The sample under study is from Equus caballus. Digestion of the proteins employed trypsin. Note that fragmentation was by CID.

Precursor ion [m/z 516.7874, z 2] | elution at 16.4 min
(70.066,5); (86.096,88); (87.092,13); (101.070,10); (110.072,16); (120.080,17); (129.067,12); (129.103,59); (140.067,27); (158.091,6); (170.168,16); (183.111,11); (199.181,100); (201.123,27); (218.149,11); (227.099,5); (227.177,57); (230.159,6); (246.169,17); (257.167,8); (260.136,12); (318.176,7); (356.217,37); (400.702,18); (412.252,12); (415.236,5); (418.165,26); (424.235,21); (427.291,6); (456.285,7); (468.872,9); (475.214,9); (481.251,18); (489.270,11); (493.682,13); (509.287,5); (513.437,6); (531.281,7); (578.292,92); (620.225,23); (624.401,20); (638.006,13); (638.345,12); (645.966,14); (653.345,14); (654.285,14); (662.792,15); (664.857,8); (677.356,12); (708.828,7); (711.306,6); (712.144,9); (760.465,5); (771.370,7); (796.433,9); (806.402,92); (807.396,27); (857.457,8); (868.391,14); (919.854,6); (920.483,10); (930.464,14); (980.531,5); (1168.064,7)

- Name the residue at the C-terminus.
  Lysine (K)

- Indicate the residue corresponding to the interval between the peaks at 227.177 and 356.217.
  The step is 129.040; glutamate (E) has residue mass 129.043 and matches it.

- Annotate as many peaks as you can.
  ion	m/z
immonium P	70.066
immonium L/I	86.096
y1-H2O	129.103
a2	199.181
b2	227.177
y3	318.176
b3	356.217
y5	578.292
y6	677.356
y7	806.402

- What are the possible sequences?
  1. ILEVPYNGK, fairly high, 95%

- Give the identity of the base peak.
  m/z 199.181: a2, the first 2 residues (IL), charge 1+, minus CO.

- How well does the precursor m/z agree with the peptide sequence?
  Against the calculated m/z of 516.7898, the error is -4.7 ppm.

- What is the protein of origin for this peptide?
  Serpin domain-containing protein (LOC100057342, A0A9L0RBA5), residues 260 to 268.